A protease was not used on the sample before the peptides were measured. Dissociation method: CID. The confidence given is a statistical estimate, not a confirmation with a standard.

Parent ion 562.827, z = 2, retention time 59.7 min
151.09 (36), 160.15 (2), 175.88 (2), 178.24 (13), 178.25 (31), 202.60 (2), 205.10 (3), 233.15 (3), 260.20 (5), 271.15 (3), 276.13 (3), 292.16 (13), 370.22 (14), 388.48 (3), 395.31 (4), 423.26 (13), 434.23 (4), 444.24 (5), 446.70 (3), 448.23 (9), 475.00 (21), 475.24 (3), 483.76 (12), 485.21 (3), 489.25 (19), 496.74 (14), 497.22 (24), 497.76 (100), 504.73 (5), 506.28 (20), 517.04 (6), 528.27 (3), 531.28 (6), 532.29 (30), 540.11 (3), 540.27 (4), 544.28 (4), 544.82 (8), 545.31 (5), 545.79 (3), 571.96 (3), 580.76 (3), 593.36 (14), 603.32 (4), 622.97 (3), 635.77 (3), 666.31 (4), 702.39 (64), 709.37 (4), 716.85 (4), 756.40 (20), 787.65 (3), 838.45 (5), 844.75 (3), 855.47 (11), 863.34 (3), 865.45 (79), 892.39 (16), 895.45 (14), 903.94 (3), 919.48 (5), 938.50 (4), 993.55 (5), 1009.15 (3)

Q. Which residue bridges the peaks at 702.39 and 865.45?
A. Observed difference: 163.06. Matching residue: tyrosine (Y). Residue mass: 163.06.

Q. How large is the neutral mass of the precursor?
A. A neutral mass of 1123.639 Da follows from (m/z − 1.00728) × 2.

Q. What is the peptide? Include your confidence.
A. RFIDAVYKL (confidence 0.99)

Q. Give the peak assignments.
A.
y2: 260.20
y3: 423.26
b4: 532.29
y5: 593.36
b5: 603.32
b6: 702.39
b7: 865.45
b8: 993.55
Looks chimeric with: NRVPAGNWVL (2+, m/z 563.31): b2 271.15, b3 370.22, b7 709.37, y7 756.40, y8 855.47, b8 895.45